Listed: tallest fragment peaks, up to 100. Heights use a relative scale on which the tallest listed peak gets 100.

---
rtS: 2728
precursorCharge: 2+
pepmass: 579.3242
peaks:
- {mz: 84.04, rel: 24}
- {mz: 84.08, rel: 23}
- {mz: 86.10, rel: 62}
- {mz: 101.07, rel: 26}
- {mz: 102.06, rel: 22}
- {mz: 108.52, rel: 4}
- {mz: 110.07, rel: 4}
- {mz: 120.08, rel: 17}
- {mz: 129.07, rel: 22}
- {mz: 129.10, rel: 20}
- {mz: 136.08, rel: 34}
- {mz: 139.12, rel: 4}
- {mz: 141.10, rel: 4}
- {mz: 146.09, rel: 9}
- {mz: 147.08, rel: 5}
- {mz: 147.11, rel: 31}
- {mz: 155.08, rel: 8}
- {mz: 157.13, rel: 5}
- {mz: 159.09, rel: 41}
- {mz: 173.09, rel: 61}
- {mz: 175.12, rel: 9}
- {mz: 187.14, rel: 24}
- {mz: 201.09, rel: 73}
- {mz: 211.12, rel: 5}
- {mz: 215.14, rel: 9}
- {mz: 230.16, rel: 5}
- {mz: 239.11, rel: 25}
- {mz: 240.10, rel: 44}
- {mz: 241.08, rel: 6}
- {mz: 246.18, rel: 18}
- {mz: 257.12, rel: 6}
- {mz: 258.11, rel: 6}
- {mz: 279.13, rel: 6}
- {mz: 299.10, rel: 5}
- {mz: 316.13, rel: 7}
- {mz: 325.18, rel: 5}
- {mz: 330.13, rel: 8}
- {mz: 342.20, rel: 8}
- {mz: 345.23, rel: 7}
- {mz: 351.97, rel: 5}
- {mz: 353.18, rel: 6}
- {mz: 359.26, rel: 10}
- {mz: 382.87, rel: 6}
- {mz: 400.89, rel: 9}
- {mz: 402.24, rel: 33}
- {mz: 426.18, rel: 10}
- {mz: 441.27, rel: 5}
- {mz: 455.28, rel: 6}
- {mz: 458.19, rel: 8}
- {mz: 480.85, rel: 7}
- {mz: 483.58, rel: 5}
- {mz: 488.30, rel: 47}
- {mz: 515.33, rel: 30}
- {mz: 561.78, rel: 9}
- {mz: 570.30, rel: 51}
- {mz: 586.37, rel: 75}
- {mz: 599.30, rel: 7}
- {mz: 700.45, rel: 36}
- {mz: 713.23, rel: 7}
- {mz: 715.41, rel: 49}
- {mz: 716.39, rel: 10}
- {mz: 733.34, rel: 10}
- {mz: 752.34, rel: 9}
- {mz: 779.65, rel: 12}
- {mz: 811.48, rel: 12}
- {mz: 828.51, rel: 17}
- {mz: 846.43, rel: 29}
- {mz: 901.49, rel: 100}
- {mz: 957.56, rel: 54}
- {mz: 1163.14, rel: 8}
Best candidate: AEEQIVEIVK [99%]
Molecular formula: C51H88N12O18
Error: -0.1 ppm
Matched intensity: 41%
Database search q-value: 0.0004
Source protein: Major vault protein (GSPATT00021177001, A0DWW7)
Protein positions: 155-164
Neutral mass: 1156.634 Da
Identified fragments: E-H2O immonium at 84.04, K-NH3 immonium at 84.08, L/I immonium at 86.10, Q immonium at 101.07, E immonium at 102.06, y1-H2O at 129.10, y1 at 147.11, a2 at 173.09, b2 at 201.09, y2 at 246.18, b3 at 330.13, int. IVE at 342.20, y3 at 359.26, int. VEIV at 441.27, int. IVEI at 455.28, b4 at 458.19, y4 at 488.30, y6 at 700.45, y7-NH3 at 811.48, y7 at 828.51, y8 at 957.56

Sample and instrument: Sample source (organism): Paramecium tetraurelia. Proteins were digested with trypsin. The instrument used was timsTOF Pro 2.